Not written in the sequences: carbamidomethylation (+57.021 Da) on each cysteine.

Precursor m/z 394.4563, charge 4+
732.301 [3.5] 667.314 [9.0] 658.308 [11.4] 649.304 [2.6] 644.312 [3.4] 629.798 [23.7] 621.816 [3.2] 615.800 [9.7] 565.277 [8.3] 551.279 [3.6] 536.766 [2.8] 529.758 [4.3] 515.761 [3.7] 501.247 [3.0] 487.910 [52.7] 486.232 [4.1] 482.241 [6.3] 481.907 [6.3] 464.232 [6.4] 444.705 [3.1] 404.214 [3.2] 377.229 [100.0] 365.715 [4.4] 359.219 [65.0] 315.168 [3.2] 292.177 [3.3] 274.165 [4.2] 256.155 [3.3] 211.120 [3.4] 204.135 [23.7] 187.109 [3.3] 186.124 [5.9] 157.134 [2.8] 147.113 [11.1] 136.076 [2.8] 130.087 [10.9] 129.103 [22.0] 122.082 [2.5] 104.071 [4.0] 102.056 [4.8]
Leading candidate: LAREEMDRAVAEGK (99%)
Formula: C64H111N21O23S; Monoisotopic mass: 1573.7882 Da; Protein's organism: Homo sapiens
Peaks accounted for: 102.056: imm(E); 129.103: y1-H2O; 130.087: y1-NH3; 147.113: y1; 157.134: a2; 186.124: y2-H2O; 187.109: y2-NH3; 204.135: y2; 315.168: y3-H2O; 365.715: y7++; 404.214: y4; 464.232: y12+++; 486.232: internal AREE; 487.910: y13+++; 501.247: b8++; 536.766: b9++; 621.816: b11++

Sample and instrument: organism=Homo sapiens. Recorded for this sample: material: colorectal tissue, microdissected cells (FFPE); clinical group: adenoma. Protease: trypsin. Tandem mass spectra were obtained by HCD.